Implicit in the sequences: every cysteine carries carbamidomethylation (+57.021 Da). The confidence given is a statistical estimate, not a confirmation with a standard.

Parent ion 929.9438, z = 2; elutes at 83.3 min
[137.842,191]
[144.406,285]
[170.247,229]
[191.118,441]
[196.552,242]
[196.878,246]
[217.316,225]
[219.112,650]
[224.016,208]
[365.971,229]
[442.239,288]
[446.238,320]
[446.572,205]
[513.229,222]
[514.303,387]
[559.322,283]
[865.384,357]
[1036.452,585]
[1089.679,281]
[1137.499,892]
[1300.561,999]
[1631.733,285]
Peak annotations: 865.384 y8; 1036.452 y10 +GN; 1137.499 y11 +T; 1300.561 y12 +Y; 219.112 b2 +AF; 446.238 b4 +IN; 559.322 b5 +L; 191.118 a2
Peptide candidates: {"AFINLYTGNSQEDSATK": "probable"}
Modified residues: none
Elemental formula: C80H123N21O30
Monoisotopic mass: 1857.8745 Da
Error: -0.8 ppm
Matched intensity: 56%
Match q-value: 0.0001
Source protein: Endoplasmic reticulum oxidoreductase 1 beta (ERO1B, A0A671VA84)
Protein positions: 347-363
Taxon: Sparus aurata
Stretches of unproven order: A1-F2, I3-N4, G8-N9, S10-K17

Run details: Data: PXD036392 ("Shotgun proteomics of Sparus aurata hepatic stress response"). The sample originates from Sparus aurata. Recorded for this sample: material: liver; trial: overcrowding; time: 54 days. The digesting enzyme was trypsin. Instrument = Q Exactive.